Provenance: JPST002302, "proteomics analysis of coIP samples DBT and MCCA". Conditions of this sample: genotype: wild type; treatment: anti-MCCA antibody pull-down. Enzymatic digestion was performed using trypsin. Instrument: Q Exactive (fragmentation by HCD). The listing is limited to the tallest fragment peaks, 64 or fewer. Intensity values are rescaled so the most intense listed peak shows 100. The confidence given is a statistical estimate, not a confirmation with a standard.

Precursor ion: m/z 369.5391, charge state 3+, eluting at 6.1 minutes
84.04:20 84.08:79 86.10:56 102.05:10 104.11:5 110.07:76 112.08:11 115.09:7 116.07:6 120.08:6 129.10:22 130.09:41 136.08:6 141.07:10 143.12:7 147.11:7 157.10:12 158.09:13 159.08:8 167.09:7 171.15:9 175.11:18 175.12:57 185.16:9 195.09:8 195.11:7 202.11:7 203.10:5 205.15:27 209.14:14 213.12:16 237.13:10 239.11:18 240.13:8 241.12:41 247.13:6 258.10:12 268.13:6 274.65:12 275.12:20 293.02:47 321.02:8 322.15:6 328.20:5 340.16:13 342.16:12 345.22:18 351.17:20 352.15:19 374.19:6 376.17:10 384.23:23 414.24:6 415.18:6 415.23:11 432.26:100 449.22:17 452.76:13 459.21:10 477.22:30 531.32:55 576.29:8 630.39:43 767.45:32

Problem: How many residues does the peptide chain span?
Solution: 10 residues.

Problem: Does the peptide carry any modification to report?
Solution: No, nothing to report.

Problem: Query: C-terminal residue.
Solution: R (arginine).

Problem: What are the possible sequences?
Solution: TTHHVVSGLR
Confidence: secure

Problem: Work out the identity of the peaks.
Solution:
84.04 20 ?
84.08 79 ?
86.10 56 immonium L/I
102.05 10 ?
104.11 5 ?
110.07 76 immonium H
112.08 11 ?
115.09 7 ?
116.07 6 ?
120.08 6 ?
129.10 22 ?
130.09 41 ?
136.08 6 ?
141.07 10 ?
143.12 7 ?
147.11 7 ?
157.10 12 ?
158.09 13 y1-NH3+
159.08 8 ?
167.09 7 ?
171.15 9 ?
175.11 18 a2+
175.12 57 y1+
185.16 9 ?
195.09 8 ?
195.11 7 ?
202.11 7 ?
203.10 5 b2+
205.15 27 ?
209.14 14 int. HV-CO
213.12 16 ?
237.13 10 int. HV
239.11 18 b4++
240.13 8 ?
241.12 41 ?
247.13 6 int. HH-CO
258.10 12 ?
268.13 6 ?
274.65 12 ?
275.12 20 int. HH
293.02 47 ?
321.02 8 ?
322.15 6 b3-H2O+
328.20 5 y3-NH3+
340.16 13 b3+
342.16 12 ?
345.22 18 y3+
351.17 20 ?
352.15 19 ?
374.19 6 int. HHV
376.17 10 int. THH
384.23 23 y7++
414.24 6 y4-H2O+
415.18 6 ?
415.23 11 y4-NH3+
432.26 100 y4+
449.22 17 a4+
452.76 13 y8++
459.21 10 b4-H2O+
477.22 30 b4+
531.32 55 y5+
576.29 8 b5+
630.39 43 y6+
767.45 32 y7+